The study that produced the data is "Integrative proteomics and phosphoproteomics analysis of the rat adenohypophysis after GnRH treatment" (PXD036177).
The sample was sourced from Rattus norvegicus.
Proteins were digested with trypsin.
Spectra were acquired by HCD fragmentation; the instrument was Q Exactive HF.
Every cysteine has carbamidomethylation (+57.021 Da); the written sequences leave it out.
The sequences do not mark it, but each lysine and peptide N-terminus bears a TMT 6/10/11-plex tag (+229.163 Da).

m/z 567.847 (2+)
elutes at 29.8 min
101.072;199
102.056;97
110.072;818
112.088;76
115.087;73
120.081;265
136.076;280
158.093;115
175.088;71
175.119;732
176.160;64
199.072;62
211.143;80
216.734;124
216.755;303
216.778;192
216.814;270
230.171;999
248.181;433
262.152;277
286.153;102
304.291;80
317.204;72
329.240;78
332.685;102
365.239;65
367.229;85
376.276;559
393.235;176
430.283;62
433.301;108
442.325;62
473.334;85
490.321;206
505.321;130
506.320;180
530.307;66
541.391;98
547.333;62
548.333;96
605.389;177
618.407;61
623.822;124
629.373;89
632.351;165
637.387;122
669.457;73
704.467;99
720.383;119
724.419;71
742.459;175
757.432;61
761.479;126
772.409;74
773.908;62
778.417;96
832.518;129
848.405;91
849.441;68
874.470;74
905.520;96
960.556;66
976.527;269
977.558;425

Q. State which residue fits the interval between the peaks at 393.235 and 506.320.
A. A difference of 113.085 is observed; it matches leucine or isoleucine (L/I), residue mass 113.084.

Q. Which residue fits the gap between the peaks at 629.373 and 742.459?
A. The separation is 113.086, consistent with leucine or isoleucine (L/I) at residue mass 113.084.

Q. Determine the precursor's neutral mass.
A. Neutral mass = 2 × (m/z − 1.00728) = 1133.679 Da.

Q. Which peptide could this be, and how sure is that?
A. YIVVGAQR - confident

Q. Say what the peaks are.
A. 101.07 imm. Q, 112.09 imm. R-NH3, 136.08 imm. Y, 158.09 y1-NH3, 175.12 y1, 230.17 intact tag, 286.15 y2-NH3, 365.24 a1, 393.24 b1, 506.32 b2, 530.31 y5, 605.39 b3, 629.37 y6, 742.46 y7, 761.48 b5, 832.52 b6